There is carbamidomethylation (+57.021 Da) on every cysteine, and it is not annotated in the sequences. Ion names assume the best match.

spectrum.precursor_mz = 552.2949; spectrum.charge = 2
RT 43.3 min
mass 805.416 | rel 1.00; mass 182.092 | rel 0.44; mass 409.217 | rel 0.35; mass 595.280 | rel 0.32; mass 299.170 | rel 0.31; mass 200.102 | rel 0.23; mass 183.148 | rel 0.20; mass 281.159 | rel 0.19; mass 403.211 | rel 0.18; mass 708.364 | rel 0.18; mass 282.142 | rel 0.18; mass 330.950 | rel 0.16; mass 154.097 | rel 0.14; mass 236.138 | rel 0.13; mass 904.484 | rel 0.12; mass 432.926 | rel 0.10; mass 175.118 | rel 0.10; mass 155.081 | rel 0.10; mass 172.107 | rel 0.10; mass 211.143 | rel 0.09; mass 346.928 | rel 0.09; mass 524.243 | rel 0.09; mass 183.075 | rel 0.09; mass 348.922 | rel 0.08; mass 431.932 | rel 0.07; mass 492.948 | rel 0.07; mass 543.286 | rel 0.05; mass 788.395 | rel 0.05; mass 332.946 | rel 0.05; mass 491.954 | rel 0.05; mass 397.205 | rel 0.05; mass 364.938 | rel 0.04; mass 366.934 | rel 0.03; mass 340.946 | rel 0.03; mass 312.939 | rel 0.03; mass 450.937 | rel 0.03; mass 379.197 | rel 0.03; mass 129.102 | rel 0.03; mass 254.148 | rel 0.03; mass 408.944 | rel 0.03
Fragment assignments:
172.107,a2
175.118,y1
182.092,b2-H2O
183.075,b2-NH3
183.148,internal PL-CO
200.102,b2
211.143,internal PL
281.159,b3-H2O
282.142,b3-NH3
299.170,b3
379.197,b4-NH3
397.205,internal PLAD
403.211,y7++
409.217,y3
524.243,y4
543.286,prec-H2O++
595.280,y5
708.364,y6
788.395,y7-NH3
805.416,y7
904.484,y8
Sequences that fit:
  QAVPLADSFR - confident, 99%
Modified residues: none | Calculated monoisotopic mass: 1102.5771 Da | Explained intensity: 77% | Protein's organism: Homo sapiens | Measured neutral mass: 1102.575 Da

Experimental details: Material from Homo sapiens was analysed. Fragmentation by HCD.